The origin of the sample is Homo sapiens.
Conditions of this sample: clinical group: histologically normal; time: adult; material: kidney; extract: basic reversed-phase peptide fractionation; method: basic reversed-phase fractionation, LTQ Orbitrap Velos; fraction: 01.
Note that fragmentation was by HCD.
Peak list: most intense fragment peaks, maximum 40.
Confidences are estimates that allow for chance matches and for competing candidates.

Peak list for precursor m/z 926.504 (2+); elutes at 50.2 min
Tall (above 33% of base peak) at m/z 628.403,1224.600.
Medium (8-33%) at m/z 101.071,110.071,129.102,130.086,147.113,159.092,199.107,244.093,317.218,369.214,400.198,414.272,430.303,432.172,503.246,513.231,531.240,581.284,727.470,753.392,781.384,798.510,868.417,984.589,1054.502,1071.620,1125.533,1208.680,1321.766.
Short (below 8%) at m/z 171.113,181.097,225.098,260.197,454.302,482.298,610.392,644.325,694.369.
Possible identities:
1. TSQDVLHSWAVPTLGLK [99%]
PTMs: none; Molecular formula: C84H134N22O25; Calculated mass: 1850.9890 Da; Explained intensity: 91%; Cleavages seen: 12 of 16; Precursor neutral mass: 1850.993 Da; Order taken from the database: T1-D4, P12-T13
What each peak is:
y1+: 147.113
y2+: 260.197
y3+: 317.218
y4+: 430.303
y6+: 628.403
y7+: 727.470
y8+: 798.510
y9+: 984.589
y10+: 1071.620
y11+: 1208.680
y12+: 1321.766
b4+: 432.172
b5+: 531.240
b6+: 644.325
b7+: 781.384
b8+: 868.417
b9+: 1054.502
b10+: 1125.533
b11+: 1224.600
y1-H2O+: 129.102
y1-NH3+: 130.086
y6-H2O+: 610.392
b5-H2O+: 513.231
a5+: 503.246
a7+: 753.392
int. AV: 171.113
int. PT-H2O: 181.097
int. PT: 199.107
int. HS: 225.098
int. QD: 244.093
int. AVPT: 369.214
int. PTLGL: 482.298
Imm-Q: 101.071
Imm-H: 110.071
Imm-W: 159.092